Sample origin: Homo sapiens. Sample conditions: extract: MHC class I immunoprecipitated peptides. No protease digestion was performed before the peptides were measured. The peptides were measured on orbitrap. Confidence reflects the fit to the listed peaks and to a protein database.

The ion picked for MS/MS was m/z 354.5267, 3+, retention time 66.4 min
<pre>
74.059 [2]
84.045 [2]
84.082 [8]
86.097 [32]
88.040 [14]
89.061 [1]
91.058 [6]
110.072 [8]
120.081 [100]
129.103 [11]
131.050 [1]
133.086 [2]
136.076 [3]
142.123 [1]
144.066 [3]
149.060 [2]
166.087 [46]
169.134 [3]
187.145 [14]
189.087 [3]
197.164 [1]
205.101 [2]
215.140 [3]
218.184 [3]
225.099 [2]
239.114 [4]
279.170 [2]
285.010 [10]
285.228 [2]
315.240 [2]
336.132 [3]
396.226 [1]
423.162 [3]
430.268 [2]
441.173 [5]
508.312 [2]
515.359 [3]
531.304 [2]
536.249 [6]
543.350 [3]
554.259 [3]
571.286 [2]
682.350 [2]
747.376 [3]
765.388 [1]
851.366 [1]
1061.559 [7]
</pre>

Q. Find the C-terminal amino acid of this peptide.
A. Phenylalanine, F.

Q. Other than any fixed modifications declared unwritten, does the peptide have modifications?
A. No.

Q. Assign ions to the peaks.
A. y1 +F 166.09; y2 +L 279.17; y4 +KT 508.31; b4 441.17; b5 +L 554.26; b6 +K 682.35; b3-H2O 336.13; b4-H2O 423.16; b5-H2O 536.25; b7-H2O 765.39; a1 88.04; a2 189.09; p 1061.56; int TL-CO 187.15; int TL 215.14; int HS 225.10; int TH 239.11; int SLKT 430.27; imm T 74.06; imm K-NH3 84.08; imm L/I 86.10; imm H 110.07; imm F 120.08

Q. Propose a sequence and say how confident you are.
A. {"DTHSLKTLF": "99%"}

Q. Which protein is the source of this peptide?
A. Kelch-like protein 24 (KLHL24, Q6TFL4), residues 176 to 184.

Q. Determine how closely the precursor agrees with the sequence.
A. The calculated m/z comes out at 354.5257, for an error of +2.8 ppm.